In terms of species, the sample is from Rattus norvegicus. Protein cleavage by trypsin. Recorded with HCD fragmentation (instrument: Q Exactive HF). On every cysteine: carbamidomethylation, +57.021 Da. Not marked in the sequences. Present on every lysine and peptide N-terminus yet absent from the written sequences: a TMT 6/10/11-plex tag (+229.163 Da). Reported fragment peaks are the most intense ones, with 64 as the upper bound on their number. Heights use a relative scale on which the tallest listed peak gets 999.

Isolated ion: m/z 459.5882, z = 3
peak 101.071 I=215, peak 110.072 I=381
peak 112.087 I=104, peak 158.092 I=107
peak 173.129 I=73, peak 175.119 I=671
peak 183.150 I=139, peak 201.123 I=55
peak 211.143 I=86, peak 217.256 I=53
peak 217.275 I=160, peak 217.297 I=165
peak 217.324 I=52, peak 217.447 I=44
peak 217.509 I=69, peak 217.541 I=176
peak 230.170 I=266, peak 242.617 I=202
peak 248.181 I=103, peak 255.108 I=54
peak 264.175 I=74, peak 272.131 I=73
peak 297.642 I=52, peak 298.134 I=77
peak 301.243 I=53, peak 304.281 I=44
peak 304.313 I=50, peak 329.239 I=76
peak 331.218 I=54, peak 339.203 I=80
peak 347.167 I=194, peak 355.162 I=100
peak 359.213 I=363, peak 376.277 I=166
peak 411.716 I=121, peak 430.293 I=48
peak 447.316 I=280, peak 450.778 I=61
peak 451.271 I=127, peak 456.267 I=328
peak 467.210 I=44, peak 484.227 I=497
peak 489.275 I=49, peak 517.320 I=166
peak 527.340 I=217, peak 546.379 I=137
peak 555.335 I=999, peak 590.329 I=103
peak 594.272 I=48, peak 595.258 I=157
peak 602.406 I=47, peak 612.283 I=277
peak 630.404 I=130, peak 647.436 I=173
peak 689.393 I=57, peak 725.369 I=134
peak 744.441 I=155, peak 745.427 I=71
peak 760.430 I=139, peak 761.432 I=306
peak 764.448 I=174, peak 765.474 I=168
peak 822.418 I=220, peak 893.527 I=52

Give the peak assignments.
175.119 (y1+); 347.167 (y3+); 484.227 (y4+); 242.617 (y4++); 612.283 (y5+); 725.369 (y6+); 822.418 (y7+); 411.716 (y7++); 359.213 (b1+); 456.267 (b2+); 555.335 (b3+); 765.474 (b5+); 893.527 (b6+); 158.092 (y1-NH3+); 594.272 (y5-H2O+); 595.258 (y5-NH3+); 297.642 (y5-H2O++); 298.134 (y5-NH3++); 331.218 (a1+); 527.340 (a3+); 183.150 (internal PL-CO); 211.143 (internal PL); 339.203 (internal PLQ); 101.071 (immonium Q); 110.072 (immonium H); 112.087 (immonium R-NH3); 230.170 (whole tag)

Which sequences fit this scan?
EPVPLQHGDR [confident]

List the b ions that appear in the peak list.
b1, b2, b3, b5 and b6.

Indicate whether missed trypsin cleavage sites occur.
No missed sites.

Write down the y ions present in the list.
y1, y3, y4, y5, y6 and y7.